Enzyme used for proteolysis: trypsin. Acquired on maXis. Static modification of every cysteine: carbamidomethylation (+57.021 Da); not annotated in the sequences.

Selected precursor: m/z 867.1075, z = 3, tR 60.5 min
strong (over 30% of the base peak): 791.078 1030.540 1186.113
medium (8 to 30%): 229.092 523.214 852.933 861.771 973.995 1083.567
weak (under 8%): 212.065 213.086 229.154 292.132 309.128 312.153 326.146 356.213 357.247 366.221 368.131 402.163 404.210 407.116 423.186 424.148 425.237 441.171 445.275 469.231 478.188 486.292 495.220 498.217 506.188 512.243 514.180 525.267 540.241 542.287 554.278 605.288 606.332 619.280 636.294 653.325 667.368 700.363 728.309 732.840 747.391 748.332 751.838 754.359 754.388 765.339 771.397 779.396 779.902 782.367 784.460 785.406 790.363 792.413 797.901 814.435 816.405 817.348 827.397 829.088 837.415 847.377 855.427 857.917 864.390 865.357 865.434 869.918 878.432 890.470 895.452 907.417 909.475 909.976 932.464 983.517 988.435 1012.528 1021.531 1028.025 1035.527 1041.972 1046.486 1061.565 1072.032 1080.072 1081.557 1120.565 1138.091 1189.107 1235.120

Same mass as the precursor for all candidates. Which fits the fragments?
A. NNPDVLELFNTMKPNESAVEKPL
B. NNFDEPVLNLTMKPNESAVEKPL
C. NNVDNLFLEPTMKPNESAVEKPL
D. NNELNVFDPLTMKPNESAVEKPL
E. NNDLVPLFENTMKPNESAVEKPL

Answer: A
Matched fragment ions of the b and y series: 20 for A, 8 for B, 8 for C, 8 for D and 11 for E.

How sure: confident, 99%
Explained peaks: 212.065: b2-NH3; 213.086: internal-PD; 229.092: b2; 229.154: y2; 312.153: internal-PDV; 326.146: b3; 357.247: y3; 402.163: internal-NESA; 424.148: b4-NH3; 425.237: internal-PDVL; 441.171: b4; 486.292: y4; 512.243: a5; 523.214: b5-NH3; 540.241: b5; 542.287: y10++; 554.278: internal-PDVLE; 606.332: y11++; 636.294: b6-NH3; 653.325: b6; 667.368: internal-PDVLEL; 765.339: b7-NH3; 779.396: y14++; 779.902: y14++ iso1; 782.367: b7; 791.078: y21+++; 829.088: y22+++; 852.933: y15++; 878.432: b8-NH3; 895.452: b8; 909.475: y16++; 909.976: y16++ iso1; 973.995: y17++; 1021.531: y18-H2O++; 1030.540: y18++; 1080.072: y19++; 1083.567: y10; 1186.113: y21++